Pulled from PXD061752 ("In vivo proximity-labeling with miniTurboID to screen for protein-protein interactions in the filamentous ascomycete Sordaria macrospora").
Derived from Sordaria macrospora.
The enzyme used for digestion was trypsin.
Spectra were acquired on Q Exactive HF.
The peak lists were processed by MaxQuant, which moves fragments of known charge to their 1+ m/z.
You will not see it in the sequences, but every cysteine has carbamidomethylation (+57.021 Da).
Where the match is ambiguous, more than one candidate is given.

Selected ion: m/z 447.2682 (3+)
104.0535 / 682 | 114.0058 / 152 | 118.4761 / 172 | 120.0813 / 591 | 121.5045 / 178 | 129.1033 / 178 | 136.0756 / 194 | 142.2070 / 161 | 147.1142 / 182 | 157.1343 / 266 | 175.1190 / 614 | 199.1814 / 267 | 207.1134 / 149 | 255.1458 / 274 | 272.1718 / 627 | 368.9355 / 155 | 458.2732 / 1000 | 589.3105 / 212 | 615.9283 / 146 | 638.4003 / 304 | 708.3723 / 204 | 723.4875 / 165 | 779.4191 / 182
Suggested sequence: ILRPTGLMSVPR
Probability correct: 0.90
Other possibilities: none close
PTMs: none; Formula: C59H106N18O15S; Precursor mass error: +1.6 ppm; Bonds covered: 5 of 11; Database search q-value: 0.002; Organism: Sordaria macrospora
Annotation:
m/z 175.1190: y1
m/z 272.1718: y2
m/z 458.2732: y4
m/z 589.3105: y5
m/z 638.4003: b6
m/z 255.1458: y2-NH3
m/z 199.1814: a2
m/z 104.0535: immonium M